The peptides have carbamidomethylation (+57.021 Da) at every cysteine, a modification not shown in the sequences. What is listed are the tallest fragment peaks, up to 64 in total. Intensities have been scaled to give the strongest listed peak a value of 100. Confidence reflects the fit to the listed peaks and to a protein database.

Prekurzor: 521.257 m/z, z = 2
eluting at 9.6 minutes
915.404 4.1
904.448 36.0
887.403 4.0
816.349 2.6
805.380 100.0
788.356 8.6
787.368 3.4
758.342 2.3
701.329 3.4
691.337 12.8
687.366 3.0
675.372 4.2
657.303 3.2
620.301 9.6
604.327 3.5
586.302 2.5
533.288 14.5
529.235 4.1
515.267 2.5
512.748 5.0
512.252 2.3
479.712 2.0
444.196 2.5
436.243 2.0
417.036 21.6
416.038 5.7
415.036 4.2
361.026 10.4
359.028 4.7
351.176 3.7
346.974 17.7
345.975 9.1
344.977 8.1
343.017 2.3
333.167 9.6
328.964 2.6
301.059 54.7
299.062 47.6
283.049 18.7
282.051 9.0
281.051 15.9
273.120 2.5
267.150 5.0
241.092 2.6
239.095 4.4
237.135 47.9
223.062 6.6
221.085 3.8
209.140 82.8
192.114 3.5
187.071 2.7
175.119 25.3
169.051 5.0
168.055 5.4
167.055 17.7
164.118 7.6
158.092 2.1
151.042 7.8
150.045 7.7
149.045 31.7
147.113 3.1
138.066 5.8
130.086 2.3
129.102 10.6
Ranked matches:
* HVNASGSVDR, probability 0.99
Modified residues: none; Elemental formula: C41H68N16O16; Theoretical neutral mass: 1040.4999 Da; Explained intensity: 45%; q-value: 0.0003; Measured neutral mass: 1040.499 Da; Stretches of unproven order: S5-D9
Ion assignments: y1 = 175.119, y6 = 620.301, y7 = 691.337, y8 = 805.380, y9 = 904.448, b2 = 237.135, b3 = 351.176, y1-NH3 = 158.092, y2-NH3 = 273.120, y8-H2O = 787.368, y8-NH3 = 788.356, b3-H2O = 333.167, a2 = 209.140, precursor-H2O++ = 512.252, precursor-NH3++ = 512.748

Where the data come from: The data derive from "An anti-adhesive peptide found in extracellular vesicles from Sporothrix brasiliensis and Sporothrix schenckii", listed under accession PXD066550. Sample origin: Sporothrix sp. Proteins were subjected to digestion with trypsin. Fragment spectra were generated by HCD and measured on Orbitrap Exploris 480.